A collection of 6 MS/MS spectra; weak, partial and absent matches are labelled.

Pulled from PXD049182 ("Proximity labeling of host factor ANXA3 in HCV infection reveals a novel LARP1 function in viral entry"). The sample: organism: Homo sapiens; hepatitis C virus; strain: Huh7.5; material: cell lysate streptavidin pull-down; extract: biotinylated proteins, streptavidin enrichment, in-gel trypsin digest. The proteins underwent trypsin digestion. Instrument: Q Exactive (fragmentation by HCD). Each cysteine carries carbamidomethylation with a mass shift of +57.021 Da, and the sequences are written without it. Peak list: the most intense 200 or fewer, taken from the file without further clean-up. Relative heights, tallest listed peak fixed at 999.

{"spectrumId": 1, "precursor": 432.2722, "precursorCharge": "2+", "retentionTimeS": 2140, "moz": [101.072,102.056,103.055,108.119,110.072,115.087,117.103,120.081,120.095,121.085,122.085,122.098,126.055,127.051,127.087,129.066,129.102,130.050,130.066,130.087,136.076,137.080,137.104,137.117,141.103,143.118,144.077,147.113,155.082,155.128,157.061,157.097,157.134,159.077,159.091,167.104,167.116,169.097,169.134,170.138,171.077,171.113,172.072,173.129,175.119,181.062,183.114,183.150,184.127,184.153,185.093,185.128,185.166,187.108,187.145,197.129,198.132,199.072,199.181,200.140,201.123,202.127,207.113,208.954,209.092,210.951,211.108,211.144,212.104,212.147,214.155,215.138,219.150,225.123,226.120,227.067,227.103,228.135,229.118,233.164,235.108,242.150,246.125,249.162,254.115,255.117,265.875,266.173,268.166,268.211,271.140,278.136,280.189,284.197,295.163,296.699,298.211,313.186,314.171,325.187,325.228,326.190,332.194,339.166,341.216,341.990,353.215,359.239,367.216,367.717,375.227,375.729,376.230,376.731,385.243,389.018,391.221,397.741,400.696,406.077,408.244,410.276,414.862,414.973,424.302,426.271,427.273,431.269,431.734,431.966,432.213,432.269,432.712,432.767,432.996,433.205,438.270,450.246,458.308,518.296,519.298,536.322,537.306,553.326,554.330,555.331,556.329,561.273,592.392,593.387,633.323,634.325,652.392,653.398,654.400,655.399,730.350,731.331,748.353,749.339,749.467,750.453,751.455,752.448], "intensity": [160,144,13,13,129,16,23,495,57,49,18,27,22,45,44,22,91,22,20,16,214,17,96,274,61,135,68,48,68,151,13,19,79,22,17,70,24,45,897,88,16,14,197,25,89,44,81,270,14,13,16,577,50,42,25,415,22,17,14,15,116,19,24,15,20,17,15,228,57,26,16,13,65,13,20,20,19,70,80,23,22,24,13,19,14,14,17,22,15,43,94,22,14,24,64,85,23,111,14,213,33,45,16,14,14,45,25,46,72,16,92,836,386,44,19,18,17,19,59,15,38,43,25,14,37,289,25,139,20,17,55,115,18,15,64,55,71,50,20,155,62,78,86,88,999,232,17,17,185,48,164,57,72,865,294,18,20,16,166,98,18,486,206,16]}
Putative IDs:
* LPVQLQR(+10), confident
Mods: a heavy SILAC label on R7
Peaks accounted for: y4 = 554.330 | y5 = 653.398 | y6^2 = 375.729 | y1 = 185.128 | y6 = 750.453 | y6^2 13C = 376.230 | y5 13C = 654.400 | y3 = 426.271 | a2 = 183.150 | y4 13C = 555.331 | b2 = 211.144 | int PVQ = 325.187 | y6 13C = 751.455 | imm Q = 101.072 | prec^2 = 432.269 | y2 = 313.186 | y4-NH3 = 537.306 | y4-H2O = 536.322 | y6-NH3^2 = 367.216 | b4 = 438.270 | int PVQ 13C = 326.190 | y6^2 13C2 = 376.731 | a4 = 410.276 | b2 13C = 212.147 | y3 13C = 427.273 | y1-H2O = 167.116 | y5 13C2 = 655.399 | y4 13C2 = 556.329 | y6-NH3^2 13C = 367.717 | prec^2 13C = 432.767 | a2 13C = 184.153

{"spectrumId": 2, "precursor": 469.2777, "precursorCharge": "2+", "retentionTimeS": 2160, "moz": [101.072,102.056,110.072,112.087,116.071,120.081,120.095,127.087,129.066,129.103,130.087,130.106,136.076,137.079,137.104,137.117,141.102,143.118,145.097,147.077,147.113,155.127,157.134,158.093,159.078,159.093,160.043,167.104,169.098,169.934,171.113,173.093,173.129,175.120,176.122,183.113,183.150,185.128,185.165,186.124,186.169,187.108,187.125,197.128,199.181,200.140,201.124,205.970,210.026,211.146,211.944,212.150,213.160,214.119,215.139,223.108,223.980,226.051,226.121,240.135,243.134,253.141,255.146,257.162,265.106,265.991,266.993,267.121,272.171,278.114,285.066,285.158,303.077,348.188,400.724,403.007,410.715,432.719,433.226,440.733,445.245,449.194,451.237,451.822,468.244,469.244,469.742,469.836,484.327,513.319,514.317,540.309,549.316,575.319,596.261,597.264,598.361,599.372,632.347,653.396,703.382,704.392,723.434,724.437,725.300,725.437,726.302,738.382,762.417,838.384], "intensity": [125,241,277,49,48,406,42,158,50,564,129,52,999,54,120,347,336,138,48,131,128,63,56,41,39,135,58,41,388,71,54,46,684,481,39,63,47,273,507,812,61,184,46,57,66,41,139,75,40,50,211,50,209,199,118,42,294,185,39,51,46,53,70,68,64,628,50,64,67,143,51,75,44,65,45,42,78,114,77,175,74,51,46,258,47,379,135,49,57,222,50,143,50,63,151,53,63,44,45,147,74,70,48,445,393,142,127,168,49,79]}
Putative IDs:
* NVALGNAIR(+10), tentative
Peaks accounted for: a2 = 186.124 | y7 = 724.437 | y1 = 185.128 | b2 = 214.119 | y6 = 653.396 | y5 = 540.309 | y7 13C = 725.437 | b3 = 285.158 | a3 = 257.162

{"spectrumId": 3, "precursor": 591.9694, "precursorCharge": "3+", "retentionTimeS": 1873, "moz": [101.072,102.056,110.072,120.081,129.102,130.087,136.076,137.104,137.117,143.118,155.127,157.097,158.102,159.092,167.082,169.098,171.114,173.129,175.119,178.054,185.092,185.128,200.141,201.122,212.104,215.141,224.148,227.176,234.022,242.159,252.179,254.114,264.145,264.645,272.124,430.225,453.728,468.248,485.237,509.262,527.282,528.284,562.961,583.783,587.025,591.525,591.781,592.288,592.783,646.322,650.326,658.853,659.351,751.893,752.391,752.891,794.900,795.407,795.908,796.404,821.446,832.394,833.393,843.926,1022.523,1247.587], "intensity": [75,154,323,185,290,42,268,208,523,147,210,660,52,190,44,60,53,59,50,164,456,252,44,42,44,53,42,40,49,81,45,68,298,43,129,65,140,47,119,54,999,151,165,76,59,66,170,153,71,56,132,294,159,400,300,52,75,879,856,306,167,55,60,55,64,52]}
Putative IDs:
* SPSWQR(+10)PNQGVPSTGR(+10), confident
Mods: a heavy SILAC label on R6 and a heavy SILAC label on R16
Peaks accounted for: y5 = 527.282 | y14^2 = 795.407 | y14^2 13C = 795.908 | a2 = 157.097 | b2 = 185.092 | y13^2 = 751.893 | y14^2 13C2 = 796.404 | y13^2 13C = 752.391 | y5^2 = 264.145 | y12^2 = 658.853 | y1 = 185.128 | imm W = 159.092 | y15^3 = 562.961 | y12^2 13C = 659.351 | y5 13C = 528.284 | b3 = 272.124 | imm Q = 101.072 | b3-H2O = 254.114 | y4 = 430.225 | y10 = 1022.523 | b7-NH3 = 832.394 | y15^2 = 843.926 | y13^2 13C2 = 752.891 | a2 13C = 158.102 | int PN = 212.104 | b2-H2O = 167.082 | y5^2 13C = 264.645

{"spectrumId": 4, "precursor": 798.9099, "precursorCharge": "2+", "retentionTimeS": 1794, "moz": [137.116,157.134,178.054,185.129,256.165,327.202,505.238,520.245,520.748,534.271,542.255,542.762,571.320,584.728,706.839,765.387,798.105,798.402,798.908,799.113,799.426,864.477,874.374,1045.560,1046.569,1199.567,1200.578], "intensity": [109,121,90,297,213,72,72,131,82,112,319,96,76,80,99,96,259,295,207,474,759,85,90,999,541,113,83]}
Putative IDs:
* ALAAAGYDVEK(+8)NNSR(+10), confident
Mods: a heavy SILAC label on K11 and a heavy SILAC label on R15
Peaks accounted for: b2 = 185.129 | b3 = 256.165 | prec^2 = 798.908 | a2 = 157.134 | y10 = 1199.567 | b14^2 = 706.839 | y6 = 765.387 | y7 = 864.477 | y10 13C = 1200.578 | b4 = 327.202

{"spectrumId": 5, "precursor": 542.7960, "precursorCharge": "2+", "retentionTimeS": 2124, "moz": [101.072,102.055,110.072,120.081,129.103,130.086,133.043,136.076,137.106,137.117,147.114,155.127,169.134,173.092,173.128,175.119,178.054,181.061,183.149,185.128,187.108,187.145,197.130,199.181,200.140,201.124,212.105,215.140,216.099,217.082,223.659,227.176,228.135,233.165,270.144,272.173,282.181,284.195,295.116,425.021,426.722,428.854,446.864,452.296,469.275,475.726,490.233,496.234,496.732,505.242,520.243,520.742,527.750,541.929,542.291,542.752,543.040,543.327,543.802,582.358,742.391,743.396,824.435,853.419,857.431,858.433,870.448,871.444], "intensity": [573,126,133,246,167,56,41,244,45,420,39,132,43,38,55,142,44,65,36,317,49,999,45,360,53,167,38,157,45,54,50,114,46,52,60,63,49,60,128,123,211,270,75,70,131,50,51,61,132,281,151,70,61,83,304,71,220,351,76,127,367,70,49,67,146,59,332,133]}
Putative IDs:
* TLQCLNAVR(+10), confident
Mods: a heavy SILAC label on R9
Peaks accounted for: a2 = 187.145 | imm Q = 101.072 | y6 = 742.391 | y7 = 870.448 | y1 = 185.128 | b2 = 215.140 | y7 13C = 871.444 | y4 = 469.275 | y5 = 582.358 | y6 13C = 743.396 | y7-NH3 = 853.419 | y2 = 284.195 | b2-H2O = 197.130 | imm C(cam) = 133.043

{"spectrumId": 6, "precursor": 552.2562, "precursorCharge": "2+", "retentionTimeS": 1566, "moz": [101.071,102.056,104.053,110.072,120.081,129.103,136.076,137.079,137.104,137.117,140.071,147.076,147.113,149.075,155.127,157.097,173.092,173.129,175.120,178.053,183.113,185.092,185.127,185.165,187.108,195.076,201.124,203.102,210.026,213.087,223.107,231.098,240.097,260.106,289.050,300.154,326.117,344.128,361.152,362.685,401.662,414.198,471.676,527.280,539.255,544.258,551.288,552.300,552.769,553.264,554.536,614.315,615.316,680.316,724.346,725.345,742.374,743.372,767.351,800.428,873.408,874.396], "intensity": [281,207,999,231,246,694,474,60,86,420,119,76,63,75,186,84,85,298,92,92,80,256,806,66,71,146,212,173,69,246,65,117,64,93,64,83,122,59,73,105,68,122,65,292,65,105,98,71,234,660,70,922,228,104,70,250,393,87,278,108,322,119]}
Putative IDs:
* ETMQSLNDR(+10), confident
Mods: a heavy SILAC label on R9
Peaks accounted for: imm M = 104.053 | y5 = 614.315 | y1 = 185.127 | y6 = 742.374 | y7 = 873.408 | int SL-CO = 173.129 | y4 = 527.280 | imm Q = 101.071 | y6-NH3 = 725.345 | b2-H2O = 213.087 | y5 13C = 615.316 | int SL = 201.124 | a1 = 102.056 | a2 = 203.102 | y3 = 414.198 | b2 = 231.098 | y6-H2O^2 = 362.685 | int MQ = 260.106 | y6 13C = 743.372 | y2 = 300.154 | int SL-H2O = 183.113 | int TMQ = 361.152 | b3-H2O = 344.128